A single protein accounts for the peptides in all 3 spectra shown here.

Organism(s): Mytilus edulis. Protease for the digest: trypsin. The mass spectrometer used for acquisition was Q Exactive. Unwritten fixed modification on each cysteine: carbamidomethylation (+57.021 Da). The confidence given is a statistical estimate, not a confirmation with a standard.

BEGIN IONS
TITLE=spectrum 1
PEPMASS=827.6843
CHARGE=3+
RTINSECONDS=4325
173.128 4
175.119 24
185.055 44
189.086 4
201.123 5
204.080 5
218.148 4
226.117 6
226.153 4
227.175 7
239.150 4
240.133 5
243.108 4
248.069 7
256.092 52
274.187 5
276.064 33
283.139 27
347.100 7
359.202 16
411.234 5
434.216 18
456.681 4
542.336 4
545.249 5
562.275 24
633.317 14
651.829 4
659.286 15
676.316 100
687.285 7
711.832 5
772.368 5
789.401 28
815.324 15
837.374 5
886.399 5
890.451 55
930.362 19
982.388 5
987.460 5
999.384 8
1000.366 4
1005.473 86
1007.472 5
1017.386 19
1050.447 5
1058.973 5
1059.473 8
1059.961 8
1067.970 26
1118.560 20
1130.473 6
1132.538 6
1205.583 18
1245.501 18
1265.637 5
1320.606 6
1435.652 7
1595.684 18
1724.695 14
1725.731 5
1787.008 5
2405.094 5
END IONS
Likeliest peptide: DCAPGQKECDDSLDTINQCVR - 0.99
Fragment matches: 173.128 -> internal-SL-CO, 175.119 -> y1, 201.123 -> internal-SL, 226.117 -> internal-APG, 243.108 -> internal-NQ, 248.069 -> a2, 274.187 -> y2, 276.064 -> b2, 283.139 -> internal-PGQ, 347.100 -> b3, 411.234 -> internal-PGQK, 434.216 -> y3, 545.249 -> y4-NH3, 562.275 -> y4, 659.286 -> y5-NH3, 676.316 -> y5, 772.368 -> y6-NH3, 789.401 -> y6, 890.451 -> y7, 987.460 -> y8-H2O, 1005.473 -> y8, 1058.973 -> y18-H2O++, 1059.473 -> y18-NH3++, 1067.970 -> y18++, 1118.560 -> y9, 1205.583 -> y10, 1320.606 -> y11, 1435.652 -> y12, 1595.684 -> y13, 1724.695 -> y14

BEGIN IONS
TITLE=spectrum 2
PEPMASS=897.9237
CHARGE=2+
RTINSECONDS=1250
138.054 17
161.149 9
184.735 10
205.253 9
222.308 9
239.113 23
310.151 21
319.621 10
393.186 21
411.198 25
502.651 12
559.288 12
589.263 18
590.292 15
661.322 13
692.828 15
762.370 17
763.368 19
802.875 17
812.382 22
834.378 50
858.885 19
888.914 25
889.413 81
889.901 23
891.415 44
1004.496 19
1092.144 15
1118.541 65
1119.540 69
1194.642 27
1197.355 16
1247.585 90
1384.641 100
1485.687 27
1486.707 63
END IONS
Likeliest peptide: ATHTHENIETAAENTR - 0.99
Fragment matches: 239.113 -> internal-TH, 310.151 -> b3, 393.186 -> b4-H2O, 411.198 -> b4, 590.292 -> y5, 661.322 -> y6, 692.828 -> y12++, 762.370 -> y7, 802.875 -> y14-H2O++, 888.914 -> prec-H2O++, 889.413 -> prec-NH3++, 891.415 -> y8, 1004.496 -> y9, 1118.541 -> y10, 1119.540 -> y10 isotope, 1247.585 -> y11, 1384.641 -> y12, 1485.687 -> y13

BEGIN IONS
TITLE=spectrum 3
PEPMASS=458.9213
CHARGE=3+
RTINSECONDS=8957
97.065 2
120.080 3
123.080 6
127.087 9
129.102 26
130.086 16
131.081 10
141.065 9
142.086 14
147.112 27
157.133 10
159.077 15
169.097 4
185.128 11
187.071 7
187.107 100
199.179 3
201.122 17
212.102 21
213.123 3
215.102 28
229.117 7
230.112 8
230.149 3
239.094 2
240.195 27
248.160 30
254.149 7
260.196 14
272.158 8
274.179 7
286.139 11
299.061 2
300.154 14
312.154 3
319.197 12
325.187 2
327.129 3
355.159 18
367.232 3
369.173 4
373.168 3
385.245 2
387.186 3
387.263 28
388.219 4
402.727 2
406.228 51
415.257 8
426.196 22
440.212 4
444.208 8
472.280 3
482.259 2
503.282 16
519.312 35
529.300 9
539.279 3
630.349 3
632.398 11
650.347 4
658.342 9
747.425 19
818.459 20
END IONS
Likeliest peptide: DVASALADLISATK - 0.99
Fragment matches: 129.102 -> y1-H2O, 130.086 -> y1-NH3, 131.081 -> internal-AS-CO, 141.065 -> internal-AS-H2O, 147.112 -> y1, 157.133 -> internal-AL-CO, 159.077 -> internal-AS, 185.128 -> internal-AL, 187.071 -> internal-AD, 187.107 -> a2, 201.122 -> internal-IS, 212.102 -> internal-ASA-H2O, 215.102 -> b2, 229.117 -> internal-DL, 230.112 -> internal-ASA, 230.149 -> y2-H2O, 248.160 -> y2, 254.149 -> internal-SAL-H2O, 272.158 -> internal-SAL, 286.139 -> b3, 300.154 -> internal-LAD, 319.197 -> y3, 355.159 -> b4-H2O, 373.168 -> b4, 385.245 -> internal-LISA, 388.219 -> y4-H2O, 406.228 -> y4, 426.196 -> b5-H2O, 444.208 -> b5, 519.312 -> y5, 539.279 -> b6-H2O, 632.398 -> y6, 747.425 -> y7, 818.459 -> y8

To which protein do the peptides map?
TLN (MEDL_3170, A0A8S3PY79).

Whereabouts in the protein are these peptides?
DCAPGQKECDDSLDTINQCVR (38-58), ATHTHENIETAAENTR (173-188), DVASALADLISATK (470-483).

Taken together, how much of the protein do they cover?
51 out of 977 residues (5%).